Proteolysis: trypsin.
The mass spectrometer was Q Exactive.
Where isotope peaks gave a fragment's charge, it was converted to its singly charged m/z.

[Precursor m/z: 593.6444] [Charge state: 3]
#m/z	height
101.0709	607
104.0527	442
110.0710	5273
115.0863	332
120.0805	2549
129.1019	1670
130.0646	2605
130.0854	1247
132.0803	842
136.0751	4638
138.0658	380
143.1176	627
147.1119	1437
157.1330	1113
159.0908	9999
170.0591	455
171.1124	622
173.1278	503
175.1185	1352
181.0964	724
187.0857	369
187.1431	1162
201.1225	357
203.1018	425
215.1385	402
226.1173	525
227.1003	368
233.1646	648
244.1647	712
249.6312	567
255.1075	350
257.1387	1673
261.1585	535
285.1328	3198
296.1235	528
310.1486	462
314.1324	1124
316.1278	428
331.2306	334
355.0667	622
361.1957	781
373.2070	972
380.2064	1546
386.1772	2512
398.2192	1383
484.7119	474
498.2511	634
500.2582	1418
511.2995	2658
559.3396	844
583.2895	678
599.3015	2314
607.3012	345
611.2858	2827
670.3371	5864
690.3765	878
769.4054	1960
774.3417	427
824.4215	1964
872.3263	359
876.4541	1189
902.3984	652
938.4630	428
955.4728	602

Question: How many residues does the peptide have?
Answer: 14 residues long.

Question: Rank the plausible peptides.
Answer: HFILPTDWVATHWR 99%

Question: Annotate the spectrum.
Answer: 175.1185 [y1+], 361.1957 [y2+], 498.2511 [y3+], 249.6312 [y3++], 599.3015 [y4+], 670.3371 [y5+], 769.4054 [y6+], 285.1328 [b2+], 398.2192 [b3+], 511.2995 [b4+], 824.4215 [b7+], 938.4630 [y7-NH3+], 380.2064 [b3-H2O+], 257.1387 [a2+], 143.1176 [internal VA-CO], 171.1124 [internal VA], 233.1646 [internal FI-CO], 261.1585 [internal FI], 296.1235 [internal PTD-H2O], 310.1486 [internal ATH], 314.1324 [internal PTD], 110.0710 [H immonium], 120.0805 [F immonium], 159.0908 [W immonium]

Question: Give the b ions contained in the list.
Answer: b2, b3, b4 and b7.

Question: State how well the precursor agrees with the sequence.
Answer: That is an error of +3.4 ppm, since the calculated m/z is 593.6424.

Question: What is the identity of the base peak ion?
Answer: That peak, m/z 159.0908, is W immonium: the immonium ion of tryptophan.

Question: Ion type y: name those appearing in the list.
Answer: y1, y2, y3, y4, y5 and y6.